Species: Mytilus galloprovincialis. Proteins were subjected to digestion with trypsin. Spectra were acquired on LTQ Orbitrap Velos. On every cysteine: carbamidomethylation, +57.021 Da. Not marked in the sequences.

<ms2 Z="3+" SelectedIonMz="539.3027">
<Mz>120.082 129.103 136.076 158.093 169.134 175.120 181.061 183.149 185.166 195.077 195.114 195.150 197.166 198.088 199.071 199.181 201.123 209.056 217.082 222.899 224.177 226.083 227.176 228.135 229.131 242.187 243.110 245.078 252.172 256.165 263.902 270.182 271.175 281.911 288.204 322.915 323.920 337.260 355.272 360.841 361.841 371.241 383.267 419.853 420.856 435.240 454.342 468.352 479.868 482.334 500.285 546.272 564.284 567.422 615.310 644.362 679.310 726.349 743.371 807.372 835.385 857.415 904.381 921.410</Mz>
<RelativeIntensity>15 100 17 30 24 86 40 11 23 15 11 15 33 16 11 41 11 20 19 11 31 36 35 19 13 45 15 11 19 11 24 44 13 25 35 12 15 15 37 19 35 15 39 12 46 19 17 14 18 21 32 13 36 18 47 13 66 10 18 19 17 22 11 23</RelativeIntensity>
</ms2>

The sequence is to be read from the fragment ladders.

Precursor at m/z 539.3027 and 3+, hence neutral mass 1614.886 Da.

Reading from the C-terminal end, the y series starts at water plus a proton (19.018):
y1 175.120: +156.102 = R
y2 288.204: +113.084 = L/I
y3 435.240: +147.036 = M(+15.99)
y4 564.284: +129.044 = E
y5 679.310: +115.026 = D
y6 807.372: +128.062 = Q
y7 921.410: +114.038 = N
Delta (MH+ - last y): 694.48 = residues left unassigned

b series, reading in from the N-terminus, initial value a proton (1.007):
b2 242.187: +241.180 = possibly K + L/I (order not shown)
b3 355.272: +113.085 = L/I
b4 468.352: +113.080 = L/I
b5 567.422: +99.070 = V

The complement of y 921.410 lies 128.07 from b 567.422: Q

Together the steps give <241.180>LLVQNQDEM(+15.99)LR, with each open stretch written as its mass. Leu and Ile weigh the same, so both are written L.

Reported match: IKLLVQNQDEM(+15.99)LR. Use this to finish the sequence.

Gap 241.180 -> IK (241.179)
The peptide's calculated mass is 1614.876 Da.

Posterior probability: 99%
Peak identities:
175.120: y1
288.204: y2
435.240: y3
564.284: y4
679.310: y5
807.372: y6
921.410: y7
242.187: b2
355.272: b3
468.352: b4
567.422: b5
158.093: y1-NH3
271.175: y2-NH3
371.241: y3-CH4SO
500.285: y4-CH4SO
546.272: y4-H2O
615.310: y5-CH4SO
743.371: y6-CH4SO
857.415: y7-CH4SO
904.381: y7-NH3
224.177: b2-H2O
337.260: b3-H2O
169.134: b3-H2O++
454.342: int KLLV